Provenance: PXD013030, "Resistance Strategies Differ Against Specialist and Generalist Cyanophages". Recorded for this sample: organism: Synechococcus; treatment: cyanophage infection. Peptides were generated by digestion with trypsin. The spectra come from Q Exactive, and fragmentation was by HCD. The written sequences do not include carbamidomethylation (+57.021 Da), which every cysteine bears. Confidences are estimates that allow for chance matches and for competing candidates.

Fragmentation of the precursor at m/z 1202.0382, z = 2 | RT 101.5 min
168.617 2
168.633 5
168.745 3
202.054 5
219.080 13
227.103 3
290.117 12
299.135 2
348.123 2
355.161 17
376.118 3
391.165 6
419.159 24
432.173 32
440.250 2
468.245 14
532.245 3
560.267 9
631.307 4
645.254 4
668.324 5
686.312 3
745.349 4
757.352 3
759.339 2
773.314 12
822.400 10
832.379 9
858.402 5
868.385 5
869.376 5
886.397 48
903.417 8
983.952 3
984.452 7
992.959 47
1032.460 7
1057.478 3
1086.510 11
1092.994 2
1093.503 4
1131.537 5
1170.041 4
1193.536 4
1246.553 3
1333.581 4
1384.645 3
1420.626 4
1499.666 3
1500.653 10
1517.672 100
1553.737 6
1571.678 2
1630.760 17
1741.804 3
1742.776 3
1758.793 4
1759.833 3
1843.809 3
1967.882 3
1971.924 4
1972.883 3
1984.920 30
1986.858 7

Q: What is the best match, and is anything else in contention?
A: AM(ox)AEPEQLPSSDVEASNAKPSND
Assignment confidence: confident, 99%
Other possibilities: none found

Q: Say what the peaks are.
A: 219.08 (b2); 227.10 (int EP); 290.12 (b3); 299.14 (int PSN); 348.12 (int M(ox)AE); 355.16 (b4-CH4SO); 391.17 (a4); 419.16 (b4); 432.17 (y4); 468.25 (int PEQL); 560.27 (y5); 631.31 (y6); 645.25 (b6); 745.35 (y7); 759.34 (y15^2); 773.31 (b7); 822.40 (b8-CH4SO); 832.38 (y8); 858.40 (a8); 868.39 (b8-H2O); 869.38 (b8-NH3); 886.40 (b8); 903.42 (y9); 983.95 (y19-H2O^2); 984.45 (y19-NH3^2); 992.96 (y19^2); 1032.46 (y10); 1057.48 (y20^2); 1092.99 (y21^2); 1093.50 (y21^2 13C); 1131.54 (y11); 1170.04 (prec-CH4SO^2); 1246.55 (y12); 1333.58 (y13); 1420.63 (y14); 1499.67 (y15-H2O); 1500.65 (b14); 1517.67 (y15); 1571.68 (b15); 1630.76 (y16); 1741.80 (y17-NH3); 1843.81 (b18); 1967.88 (y19-NH3); 1984.92 (y19)

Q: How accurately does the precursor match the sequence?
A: That is an error of +3.1 ppm, since the calculated m/z is 1202.0345.